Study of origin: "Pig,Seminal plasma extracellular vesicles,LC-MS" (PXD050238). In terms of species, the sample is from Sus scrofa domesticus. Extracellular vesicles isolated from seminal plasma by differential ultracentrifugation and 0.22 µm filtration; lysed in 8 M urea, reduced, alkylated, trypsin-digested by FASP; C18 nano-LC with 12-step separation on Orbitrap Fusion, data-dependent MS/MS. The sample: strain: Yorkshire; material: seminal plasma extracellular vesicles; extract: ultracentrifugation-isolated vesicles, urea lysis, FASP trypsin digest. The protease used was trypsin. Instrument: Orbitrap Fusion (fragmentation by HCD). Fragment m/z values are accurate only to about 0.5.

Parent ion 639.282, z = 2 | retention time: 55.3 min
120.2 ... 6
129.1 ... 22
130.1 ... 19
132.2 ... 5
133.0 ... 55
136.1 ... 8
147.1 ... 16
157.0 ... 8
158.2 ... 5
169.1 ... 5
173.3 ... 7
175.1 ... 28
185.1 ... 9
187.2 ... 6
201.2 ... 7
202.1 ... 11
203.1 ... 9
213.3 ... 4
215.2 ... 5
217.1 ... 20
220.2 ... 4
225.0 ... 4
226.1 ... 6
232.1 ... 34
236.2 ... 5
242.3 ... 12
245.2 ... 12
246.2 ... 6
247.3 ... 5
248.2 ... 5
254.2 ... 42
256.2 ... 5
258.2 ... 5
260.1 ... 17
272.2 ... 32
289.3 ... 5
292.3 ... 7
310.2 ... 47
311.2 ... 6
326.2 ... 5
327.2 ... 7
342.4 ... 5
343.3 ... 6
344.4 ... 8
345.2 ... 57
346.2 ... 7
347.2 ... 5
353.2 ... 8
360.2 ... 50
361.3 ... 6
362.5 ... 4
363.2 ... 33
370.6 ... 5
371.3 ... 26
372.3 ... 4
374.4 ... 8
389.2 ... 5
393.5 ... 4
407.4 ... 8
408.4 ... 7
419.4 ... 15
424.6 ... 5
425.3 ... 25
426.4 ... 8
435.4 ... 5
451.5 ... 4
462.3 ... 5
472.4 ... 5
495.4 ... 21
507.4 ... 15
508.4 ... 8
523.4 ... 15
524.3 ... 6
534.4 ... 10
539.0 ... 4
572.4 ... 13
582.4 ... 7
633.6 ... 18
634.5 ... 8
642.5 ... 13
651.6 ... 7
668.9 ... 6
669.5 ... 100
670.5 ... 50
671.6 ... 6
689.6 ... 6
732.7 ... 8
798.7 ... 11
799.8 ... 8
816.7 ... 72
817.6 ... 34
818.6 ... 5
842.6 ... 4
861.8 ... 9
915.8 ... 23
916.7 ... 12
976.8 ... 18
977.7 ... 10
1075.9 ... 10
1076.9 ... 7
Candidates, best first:
  DSC(cam)VFPFN(deam)YK (very strong, 99%)
Modified residues: carbamidomethylation on C3 and deamidation on N8 | Elemental formula: C59H80N12O18S | Calculated mass: 1276.5434 Da | Backbone bonds with an ion: 7 of 9 | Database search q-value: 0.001 | Protein match: Epididymal sperm-binding protein 1 (ELSPBP1, Q7YR83) | Measured neutral mass: 1276.549 Da | Residues the ladder does not order: D1-C3
Annotation: F immonium at 120.2, y1-H2O+ at 129.1, Y immonium at 136.1, y1+ at 147.1, a2+ at 175.1, b2-H2O+ at 185.1, y2-H2O+ at 292.3, y2+ at 310.2, b3-H2O+ at 345.2, b3+ at 363.2, y3+ at 425.3, y3+ M+1 at 426.4, b4+ at 462.3, y4+ at 572.4, y5+ at 669.5, y5+ M+1 at 670.5, y6+ at 816.7, y6+ M+1 at 817.6, y7+ at 915.8, y7+ M+1 at 916.7